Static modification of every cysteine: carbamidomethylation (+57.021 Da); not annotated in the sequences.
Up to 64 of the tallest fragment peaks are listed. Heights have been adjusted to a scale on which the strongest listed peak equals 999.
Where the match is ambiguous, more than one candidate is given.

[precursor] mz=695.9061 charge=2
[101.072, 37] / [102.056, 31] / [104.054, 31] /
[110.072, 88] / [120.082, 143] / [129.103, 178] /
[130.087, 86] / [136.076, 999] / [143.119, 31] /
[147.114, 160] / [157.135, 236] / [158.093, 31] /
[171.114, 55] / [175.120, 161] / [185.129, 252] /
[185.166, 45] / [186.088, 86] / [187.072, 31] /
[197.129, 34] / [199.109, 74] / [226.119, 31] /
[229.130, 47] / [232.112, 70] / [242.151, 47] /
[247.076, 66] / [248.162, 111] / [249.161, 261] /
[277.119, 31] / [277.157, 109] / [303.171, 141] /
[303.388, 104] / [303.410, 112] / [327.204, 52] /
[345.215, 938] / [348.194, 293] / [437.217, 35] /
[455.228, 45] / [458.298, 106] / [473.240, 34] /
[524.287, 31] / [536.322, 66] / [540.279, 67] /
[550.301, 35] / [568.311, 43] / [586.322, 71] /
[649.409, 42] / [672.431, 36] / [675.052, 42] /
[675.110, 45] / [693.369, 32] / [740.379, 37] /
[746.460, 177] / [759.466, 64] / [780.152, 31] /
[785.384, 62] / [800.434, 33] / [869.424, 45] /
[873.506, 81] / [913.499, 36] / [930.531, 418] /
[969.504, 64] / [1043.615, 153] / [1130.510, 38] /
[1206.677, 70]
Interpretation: ALYLGNSTLIPTK (firm, 99%)
PTMs: none; Formula: C64H107N15O19; Calculated mass: 1389.7868 Da; Error: +7.8 ppm; Bonds covered: 10 of 12; Source protein: LD37516p (Dmel\CG11771, Q9VC06); Position in protein: 119-131; Taxon: Drosophila melanogaster; Residues the ladder does not order: A1-L2, T8-L9
Identified fragments: 129.103 = y1-18; 130.087 = y1-17; 136.076 = immonium Y; 143.119 = internal LG-28; 147.114 = y1; 157.135 = a2; 171.114 = internal LG; 185.129 = b2; 199.109 = internal PT; 248.162 = y2; 249.161 = internal LY-28; 277.157 = internal LY; 327.204 = y3-18; 345.215 = y3; 348.194 = b3; 458.298 = y4; 672.431 = y6; 759.466 = y7; 873.506 = y8; 913.499 = y9-17; 930.531 = y9; 1043.615 = y10; 1206.677 = y11

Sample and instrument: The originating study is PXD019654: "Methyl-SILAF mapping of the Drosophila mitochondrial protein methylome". The biological source of the sample is Drosophila melanogaster. Digestion protease: trypsin. Fragmentation: HCD.